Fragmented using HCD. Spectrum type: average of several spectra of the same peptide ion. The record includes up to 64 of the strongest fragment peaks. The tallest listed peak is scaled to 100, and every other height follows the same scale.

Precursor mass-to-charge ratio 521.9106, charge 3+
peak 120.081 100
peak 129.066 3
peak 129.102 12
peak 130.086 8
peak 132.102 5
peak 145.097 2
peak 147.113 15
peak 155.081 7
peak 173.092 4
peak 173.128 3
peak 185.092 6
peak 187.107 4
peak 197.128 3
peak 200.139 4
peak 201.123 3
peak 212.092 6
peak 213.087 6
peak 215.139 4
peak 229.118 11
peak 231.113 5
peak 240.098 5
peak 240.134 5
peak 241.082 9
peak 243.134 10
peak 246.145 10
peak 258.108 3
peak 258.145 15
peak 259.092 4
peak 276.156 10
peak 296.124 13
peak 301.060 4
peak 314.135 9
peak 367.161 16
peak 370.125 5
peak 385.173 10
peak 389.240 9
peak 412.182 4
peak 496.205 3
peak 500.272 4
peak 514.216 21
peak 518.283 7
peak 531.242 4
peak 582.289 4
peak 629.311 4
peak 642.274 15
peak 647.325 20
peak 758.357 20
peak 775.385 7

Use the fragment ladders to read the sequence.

Precursor: m/z 521.9106; charge: 3+; neutral mass: 1562.710 Da.

The y ions, taken from the C-terminus, build up from water plus a proton (19.018):
y1 147.113: +128.095 = K
y2 276.156: +129.043 = E
y3 389.240: +113.084 = L/I
y4 518.283: +129.043 = E
y5 647.325: +129.042 = E
y6 775.385: +128.060 = Q
From the last y ion up to MH+: 788.33 = a stretch of undetermined residues

b ions read from the N-terminal end; the starting point is a proton (1.007):
b2 213.087: +212.080 = a gap that could be D + P
b3 314.135: +101.048 = T
b4 385.173: +71.038 = A
b5 514.216: +129.043 = E
b6 642.274: +128.058 = Q

The complement of y 775.385 lies 147.07 from b 642.274: F

The steps fix [212.080 Da]TAEQFQEELEK, where a mass stands for residues that they leave open. Leu and Ile weigh the same, so both are written L.

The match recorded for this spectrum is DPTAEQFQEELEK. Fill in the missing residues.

212.080 Da is DP, whose residues add up to 212.080.
The peptide's calculated mass is 1562.710 Da.

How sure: very strong
Annotation: 120.081 is Imm-F, 129.102 is y(1)-H2O, 130.086 is y(1)-NH3, 145.097 is internal-TA-CO, 147.113 is y(1), 155.081 is internal-TA-H2O, 173.092 is internal-TA, 185.092 is a(2), 213.087 is b(2), 215.139 is internal-EL-CO, 240.098 is internal-EQ-H2O, 241.082 is internal-EE-H2O, 243.134 is internal-EL, 258.108 is internal-EQ, 258.145 is y(2)-H2O, 259.092 is internal-EE, 276.156 is y(2), 296.124 is b(3)-H2O, 314.135 is b(3), 367.161 is b(4)-H2O, 385.173 is b(4), 389.240 is y(3), 496.205 is b(5)-H2O, 500.272 is y(4)-H2O, 514.216 is b(5), 518.283 is y(4), 629.311 is y(5)-H2O, 642.274 is b(6), 647.325 is y(5), 758.357 is y(6)-NH3, 775.385 is y(6)